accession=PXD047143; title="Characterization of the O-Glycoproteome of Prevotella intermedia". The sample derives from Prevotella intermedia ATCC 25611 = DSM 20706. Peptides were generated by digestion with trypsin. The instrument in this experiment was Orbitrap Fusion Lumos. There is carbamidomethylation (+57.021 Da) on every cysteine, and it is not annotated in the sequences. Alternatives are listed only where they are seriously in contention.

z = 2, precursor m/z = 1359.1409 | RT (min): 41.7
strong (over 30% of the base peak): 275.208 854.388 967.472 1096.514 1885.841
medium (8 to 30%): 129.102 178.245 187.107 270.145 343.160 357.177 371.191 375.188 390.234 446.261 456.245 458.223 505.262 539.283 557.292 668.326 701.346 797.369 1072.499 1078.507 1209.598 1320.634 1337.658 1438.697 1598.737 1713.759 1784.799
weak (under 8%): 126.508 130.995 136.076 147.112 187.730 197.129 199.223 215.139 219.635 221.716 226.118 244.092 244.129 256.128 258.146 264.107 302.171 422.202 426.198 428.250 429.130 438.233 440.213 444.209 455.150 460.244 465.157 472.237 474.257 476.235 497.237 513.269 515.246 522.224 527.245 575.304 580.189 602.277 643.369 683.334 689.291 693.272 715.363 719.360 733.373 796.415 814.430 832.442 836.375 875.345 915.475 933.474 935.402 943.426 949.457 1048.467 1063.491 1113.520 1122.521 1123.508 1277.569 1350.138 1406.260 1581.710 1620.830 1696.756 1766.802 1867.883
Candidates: {"VSSSLTSGLTADCTQLEIGEYDDKK": "99%"}
Formula: C113H185N29O46S
Monoisotopic mass: 2716.2749 Da
Precursor mass error: -2.8 ppm
Bonds covered: 20 of 24
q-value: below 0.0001
Observed mass: 2716.267 Da
Order not fixed by the main ion series: V1-S2, S3-L5, S7-G8
Fragment assignments: 129.102: y1-18 | 136.076: Y immonium | 147.112: y1 | 187.107: b2 | 197.129: int. LT-18 | 215.139: int. LT | 244.129: int. DK | 256.128: b3-18 | 258.146: int. SGL | 275.208: y2 | 302.171: int. SLT | 343.160: b4-18 | 371.191: int. QLE | 375.188: int. SSSL | 390.234: y3 | 446.261: a5 | 456.245: b5-18 | 472.237: int. TQLE | 474.257: b5 | 505.262: y4 | 557.292: b6-18 | 575.304: b6 | 668.326: y5 | 701.346: b8-18 | 719.360: b8 | 797.369: y6 | 814.430: b9-18 | 832.442: b9 | 836.375: y7-18 | 854.388: y7 | 915.475: b10-18 | 943.426: y16^2 | 949.457: y8-18 | 967.472: y8 | 1063.491: y19-17^2 | 1078.507: y9-18 | 1096.514: y9 | 1113.520: y20-18^2 | 1122.521: y20^2 | 1209.598: y10 | 1277.569: b24-17^2 | 1320.634: y11-17 | 1337.658: y11 | 1350.138: precursor-18^2 | 1438.697: y12 | 1581.710: y13-17 | 1598.737: y13 | 1713.759: y14 | 1766.802: y15-18 | 1784.799: y15 | 1885.841: y16